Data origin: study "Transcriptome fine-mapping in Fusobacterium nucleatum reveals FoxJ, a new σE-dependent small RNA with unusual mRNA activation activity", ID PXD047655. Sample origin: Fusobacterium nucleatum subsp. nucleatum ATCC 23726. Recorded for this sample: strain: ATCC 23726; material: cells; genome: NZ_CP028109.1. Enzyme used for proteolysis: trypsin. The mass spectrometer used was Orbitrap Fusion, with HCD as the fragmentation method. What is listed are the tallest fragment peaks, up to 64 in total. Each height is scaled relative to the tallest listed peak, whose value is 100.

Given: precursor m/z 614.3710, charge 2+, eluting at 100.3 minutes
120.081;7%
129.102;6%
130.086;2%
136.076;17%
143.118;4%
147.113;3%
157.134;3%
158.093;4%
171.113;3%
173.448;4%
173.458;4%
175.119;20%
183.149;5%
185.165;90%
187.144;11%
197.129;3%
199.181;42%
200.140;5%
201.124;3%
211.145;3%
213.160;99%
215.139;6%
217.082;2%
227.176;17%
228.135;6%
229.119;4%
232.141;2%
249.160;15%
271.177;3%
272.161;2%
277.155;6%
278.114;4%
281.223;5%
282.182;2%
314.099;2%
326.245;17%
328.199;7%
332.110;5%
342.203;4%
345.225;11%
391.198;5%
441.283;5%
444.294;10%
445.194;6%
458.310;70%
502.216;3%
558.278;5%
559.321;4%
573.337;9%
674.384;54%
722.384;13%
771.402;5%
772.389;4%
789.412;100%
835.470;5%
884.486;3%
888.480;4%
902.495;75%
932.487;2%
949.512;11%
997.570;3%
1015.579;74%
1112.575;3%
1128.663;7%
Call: VLLIDTDIGLR
Reliability: 99%
Modified residues: none
Chemical formula: C55H98N14O17
Theoretical neutral mass: 1226.7234 Da
Precursor mass error: +3.3 ppm
Matched intensity: 80%
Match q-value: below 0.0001
Source protein: Septum site-determining protein MinD (minD, D5RC51)
Organism: Fusobacterium nucleatum
Residues the ladder does not order: G9-L10
Fragment ions: 143.118 = int(IG-CO) | 158.093 = y1-NH3+ | 171.113 = int(IG) | 175.119 = y1+ | 185.165 = a2+ | 199.181 = int(LL-CO) | 201.124 = int(ID-CO) | 213.160 = b2+ | 217.082 = int(DT) | 227.176 = int(LL) | 229.119 = int(ID) | 271.177 = y2-NH3+ | 314.099 = int(DTD-H2O) | 326.245 = b3+ | 328.199 = y3-NH3+ | 332.110 = int(DTD) | 342.203 = int(LID) | 345.225 = y3+ | 441.283 = y4-NH3+ | 445.194 = int(IDTD) | 458.310 = y4+ | 573.337 = y5+ | 674.384 = y6+ | 771.402 = y7-H2O+ | 772.389 = y7-NH3+ | 789.412 = y7+ | 884.486 = y8-H2O+ | 902.495 = y8+ | 997.570 = y9-H2O+ | 1015.579 = y9+ | 1128.663 = y10+